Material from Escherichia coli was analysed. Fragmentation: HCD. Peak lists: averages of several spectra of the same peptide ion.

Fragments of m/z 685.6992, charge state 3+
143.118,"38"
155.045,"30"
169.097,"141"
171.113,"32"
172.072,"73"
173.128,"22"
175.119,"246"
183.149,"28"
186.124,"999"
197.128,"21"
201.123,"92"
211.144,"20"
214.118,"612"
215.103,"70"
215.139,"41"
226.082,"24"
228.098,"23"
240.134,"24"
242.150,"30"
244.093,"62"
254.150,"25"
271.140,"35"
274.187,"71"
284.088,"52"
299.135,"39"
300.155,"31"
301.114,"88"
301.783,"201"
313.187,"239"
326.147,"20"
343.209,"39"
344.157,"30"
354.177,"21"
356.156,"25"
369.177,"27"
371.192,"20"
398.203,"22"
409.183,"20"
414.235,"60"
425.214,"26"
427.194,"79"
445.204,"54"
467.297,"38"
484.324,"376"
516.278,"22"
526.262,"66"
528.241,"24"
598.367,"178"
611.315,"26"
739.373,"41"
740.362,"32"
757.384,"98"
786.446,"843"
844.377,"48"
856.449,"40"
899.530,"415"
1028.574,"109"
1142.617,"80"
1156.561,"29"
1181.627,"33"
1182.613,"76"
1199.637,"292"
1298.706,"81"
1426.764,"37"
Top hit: NVVTGSAGAVGNELTSNPLVR [confident]
Modifications: none
Theoretical neutral mass: 2054.0756 Da
Bond coverage: 14 of 20
Labelled peaks:
143.118,"38" = internal AV-CO
155.045,"30" = n/a
169.097,"141" = n/a
171.113,"32" = internal AV
172.072,"73" = internal GN
173.128,"22" = internal VT-CO
175.119,"246" = y(1)
183.149,"28" = internal PL-CO
186.124,"999" = a(2)
197.128,"21" = internal LT-H2O
201.123,"92" = internal VT
211.144,"20" = internal PL
214.118,"612" = b(2)
215.103,"70" = n/a
215.139,"41" = internal LT
226.082,"24" = internal NE-H2O
228.098,"23" = n/a
240.134,"24" = n/a
242.150,"30" = n/a
244.093,"62" = internal NE
254.150,"25" = n/a
271.140,"35" = internal VGN
274.187,"71" = y(2)
284.088,"52" = n/a
299.135,"39" = internal SNP
300.155,"31" = n/a
301.114,"88" = internal GNE
301.783,"201" = n/a
313.187,"239" = b(3)
326.147,"20" = n/a
343.209,"39" = n/a
344.157,"30" = n/a
354.177,"21" = n/a
356.156,"25" = n/a
369.177,"27" = n/a
371.192,"20" = n/a
398.203,"22" = n/a
409.183,"20" = n/a
414.235,"60" = b(4)
425.214,"26" = n/a
427.194,"79" = n/a
445.204,"54" = n/a
467.297,"38" = y(4)-NH3
484.324,"376" = y(4)
516.278,"22" = n/a
526.262,"66" = n/a
528.241,"24" = n/a
598.367,"178" = y(5)
611.315,"26" = b(7)-H2O
739.373,"41" = b(9)-H2O
740.362,"32" = b(9)-NH3
757.384,"98" = b(9)
786.446,"843" = y(7)
844.377,"48" = n/a
856.449,"40" = b(10)
899.530,"415" = y(8)
1028.574,"109" = y(9)
1142.617,"80" = y(10)
1156.561,"29" = b(13)
1181.627,"33" = y(11)-H2O
1182.613,"76" = y(11)-NH3
1199.637,"292" = y(11)
1298.706,"81" = y(12)
1426.764,"37" = y(14)